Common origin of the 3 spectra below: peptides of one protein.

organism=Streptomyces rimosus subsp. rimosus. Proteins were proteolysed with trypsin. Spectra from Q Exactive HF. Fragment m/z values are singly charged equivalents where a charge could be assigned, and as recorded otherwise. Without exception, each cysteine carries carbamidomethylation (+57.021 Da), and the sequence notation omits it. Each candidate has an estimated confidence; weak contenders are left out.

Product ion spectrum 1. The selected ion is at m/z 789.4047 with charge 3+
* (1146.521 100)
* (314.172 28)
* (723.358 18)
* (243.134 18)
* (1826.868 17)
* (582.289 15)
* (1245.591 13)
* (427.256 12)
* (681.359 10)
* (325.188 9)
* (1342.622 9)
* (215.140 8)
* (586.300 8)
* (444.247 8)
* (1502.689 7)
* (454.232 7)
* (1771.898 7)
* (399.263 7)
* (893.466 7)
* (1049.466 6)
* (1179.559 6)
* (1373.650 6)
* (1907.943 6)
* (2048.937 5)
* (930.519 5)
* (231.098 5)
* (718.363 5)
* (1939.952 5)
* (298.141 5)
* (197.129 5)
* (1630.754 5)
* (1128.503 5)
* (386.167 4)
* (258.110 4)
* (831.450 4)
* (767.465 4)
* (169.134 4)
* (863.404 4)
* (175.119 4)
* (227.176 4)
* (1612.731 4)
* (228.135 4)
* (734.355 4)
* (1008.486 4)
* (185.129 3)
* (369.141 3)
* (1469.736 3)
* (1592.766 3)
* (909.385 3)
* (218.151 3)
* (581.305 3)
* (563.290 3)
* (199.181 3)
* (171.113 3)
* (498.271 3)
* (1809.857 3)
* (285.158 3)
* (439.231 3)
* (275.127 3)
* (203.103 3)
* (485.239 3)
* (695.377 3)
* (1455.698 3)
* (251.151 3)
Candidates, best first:
1. LEAILPVQEQVPGEEYTHGTR (confidence 99%)
Annotation:
169.134 int(PV-CO)
175.119 y1
185.129 int(AI)
197.129 int(PV)
199.181 int(IL-CO)
215.140 a2
227.176 int(IL)
228.135 int(VQ)
243.134 b2
258.110 int(QE)
314.172 b3
325.188 int(PVQ)
386.167 int(QEQ)
399.263 a4
427.256 b4
454.232 int(PVQE)
485.239 int(VQEQ)
582.289 int(PVQEQ)
681.359 int(PVQEQV)
734.355 y6
863.404 y7
1049.466 y9
1128.503 y10-H2O
1146.521 y10
1245.591 y11
1373.650 y12
1502.689 y13
1612.731 y14-H2O
1630.754 y14
1809.857 y16-NH3
1826.868 y16
1939.952 y17

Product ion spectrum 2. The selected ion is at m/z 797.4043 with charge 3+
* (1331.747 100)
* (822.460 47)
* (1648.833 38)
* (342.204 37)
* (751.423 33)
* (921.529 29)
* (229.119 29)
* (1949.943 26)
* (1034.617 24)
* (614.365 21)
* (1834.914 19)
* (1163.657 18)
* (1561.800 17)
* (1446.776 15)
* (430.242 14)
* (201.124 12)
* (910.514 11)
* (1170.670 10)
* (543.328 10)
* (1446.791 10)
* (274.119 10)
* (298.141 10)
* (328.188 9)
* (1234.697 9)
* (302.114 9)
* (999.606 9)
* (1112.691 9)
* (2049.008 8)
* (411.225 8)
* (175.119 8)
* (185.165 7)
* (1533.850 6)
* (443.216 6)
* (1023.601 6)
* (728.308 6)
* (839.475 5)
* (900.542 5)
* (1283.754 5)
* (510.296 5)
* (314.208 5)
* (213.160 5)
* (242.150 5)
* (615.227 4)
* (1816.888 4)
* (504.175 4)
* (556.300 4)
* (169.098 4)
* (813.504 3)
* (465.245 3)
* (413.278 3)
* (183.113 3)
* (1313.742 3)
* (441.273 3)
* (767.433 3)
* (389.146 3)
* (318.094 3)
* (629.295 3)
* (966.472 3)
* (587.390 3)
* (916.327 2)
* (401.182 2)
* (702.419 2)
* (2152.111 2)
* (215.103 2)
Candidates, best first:
1. IDIVDWSDDPAELVAHALSPAR (confidence 99%)
Annotation:
169.098 int(PA)
175.119 y1
185.165 int(IV-CO)
201.124 a2
213.160 int(IV)
215.103 int(VD)
229.119 b2
274.119 int(WS)
298.141 int(PAE)
302.114 int(DW)
314.208 a3
318.094 int(SDD)
328.188 int(DIV)
342.204 b3
389.146 int(DWS)
401.182 int(VDW)
411.225 int(PAEL)
413.278 a4
430.242 y4
441.273 b4
443.216 int(DIVD)
504.175 int(DWSD)
510.296 int(PAELV)
543.328 y5
556.300 b5
614.365 y6
751.423 y7
822.460 y8
921.529 y9
966.472 y18-H2O++
1034.617 y10
1163.657 y11
1234.697 y12
1313.742 y13-H2O
1331.747 y13
1446.776 y14
1561.800 y15
1648.833 y16
1816.888 y17-H2O
1834.914 y17
1949.943 y18
2049.008 y19

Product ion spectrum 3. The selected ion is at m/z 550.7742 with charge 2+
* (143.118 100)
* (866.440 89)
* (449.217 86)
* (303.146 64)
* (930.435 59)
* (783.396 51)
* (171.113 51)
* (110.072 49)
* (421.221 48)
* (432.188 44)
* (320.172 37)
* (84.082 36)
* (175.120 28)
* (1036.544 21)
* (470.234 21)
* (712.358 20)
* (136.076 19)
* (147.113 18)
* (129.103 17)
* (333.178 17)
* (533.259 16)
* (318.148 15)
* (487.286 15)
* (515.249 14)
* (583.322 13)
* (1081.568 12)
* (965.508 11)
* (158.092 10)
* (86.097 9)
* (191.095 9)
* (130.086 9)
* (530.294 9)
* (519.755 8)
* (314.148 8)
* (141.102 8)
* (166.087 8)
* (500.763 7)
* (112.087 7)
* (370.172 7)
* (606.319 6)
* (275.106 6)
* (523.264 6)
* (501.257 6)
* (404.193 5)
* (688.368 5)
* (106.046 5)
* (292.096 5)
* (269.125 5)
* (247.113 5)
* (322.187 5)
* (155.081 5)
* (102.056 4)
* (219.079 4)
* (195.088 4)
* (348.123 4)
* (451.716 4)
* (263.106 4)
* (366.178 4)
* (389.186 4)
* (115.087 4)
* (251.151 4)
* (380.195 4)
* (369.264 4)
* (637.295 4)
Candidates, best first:
1. AVM[+15.9949]AELHGEK (confidence 99%)
Annotation:
84.082 immonium K-NH3
86.097 immonium L/I
102.056 immonium E
110.072 immonium H
129.103 y1-H2O
130.086 y1-NH3
143.118 a2
147.113 y1
171.113 b2
318.148 b3
333.178 y3
348.123 int(M[+15.9949]AE)
380.195 int(ELH)
389.186 b4
404.193 b8-H2O++
470.234 y4
515.249 y9++
583.322 y5
712.358 y6
783.396 y7
866.440 y8-CH4SO
930.435 y8
965.508 y9-CH4SO

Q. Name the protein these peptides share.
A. Transcription termination/antitermination protein NusA (nusA, A0ABY3Z2B0).

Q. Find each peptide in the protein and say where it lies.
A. LEAILPVQEQVPGEEYTHGTR (138-158), AVMAELHGEK (241-250), IDIVDWSDDPAELVAHALSPAR (251-272).

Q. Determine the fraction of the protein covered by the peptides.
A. Coverage = 53/330 residues = 16%.